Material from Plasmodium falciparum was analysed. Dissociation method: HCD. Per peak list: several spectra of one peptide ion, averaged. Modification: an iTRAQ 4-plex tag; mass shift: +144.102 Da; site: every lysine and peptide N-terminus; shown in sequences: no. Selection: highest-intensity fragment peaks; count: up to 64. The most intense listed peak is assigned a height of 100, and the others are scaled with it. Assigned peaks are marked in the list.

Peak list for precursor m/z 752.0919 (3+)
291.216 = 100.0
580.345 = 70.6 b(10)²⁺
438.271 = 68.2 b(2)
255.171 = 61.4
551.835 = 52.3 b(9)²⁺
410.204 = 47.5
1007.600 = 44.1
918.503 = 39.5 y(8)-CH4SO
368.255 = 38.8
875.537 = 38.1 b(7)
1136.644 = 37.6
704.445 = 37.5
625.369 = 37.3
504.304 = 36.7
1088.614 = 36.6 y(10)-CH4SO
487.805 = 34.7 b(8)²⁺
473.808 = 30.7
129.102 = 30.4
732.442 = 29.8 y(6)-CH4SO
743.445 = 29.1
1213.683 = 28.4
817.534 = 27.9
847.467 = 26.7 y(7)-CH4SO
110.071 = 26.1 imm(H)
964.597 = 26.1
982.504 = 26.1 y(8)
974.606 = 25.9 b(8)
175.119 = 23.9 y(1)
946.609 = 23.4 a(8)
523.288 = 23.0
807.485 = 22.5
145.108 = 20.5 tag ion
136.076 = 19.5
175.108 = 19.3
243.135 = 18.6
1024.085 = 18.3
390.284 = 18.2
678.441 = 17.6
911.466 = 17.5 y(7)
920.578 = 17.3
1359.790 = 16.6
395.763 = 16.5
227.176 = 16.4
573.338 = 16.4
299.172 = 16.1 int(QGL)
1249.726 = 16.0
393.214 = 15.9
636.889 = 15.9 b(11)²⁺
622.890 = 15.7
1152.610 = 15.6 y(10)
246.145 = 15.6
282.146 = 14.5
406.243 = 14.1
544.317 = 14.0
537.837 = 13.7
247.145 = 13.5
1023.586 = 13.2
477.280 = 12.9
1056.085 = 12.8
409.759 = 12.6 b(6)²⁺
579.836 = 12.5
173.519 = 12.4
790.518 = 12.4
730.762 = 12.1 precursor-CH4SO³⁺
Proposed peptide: HRPIGIGVQGLADTFM(+15.99)LLR
Match confidence: high
PTMs: oxidation on M16 | Chemical formula: C98[13C]3H168N29[15N]O26S | Cleavages seen: 9 of 18 | Residues the ladder does not order: H1-R2, P3-I6, D13-L18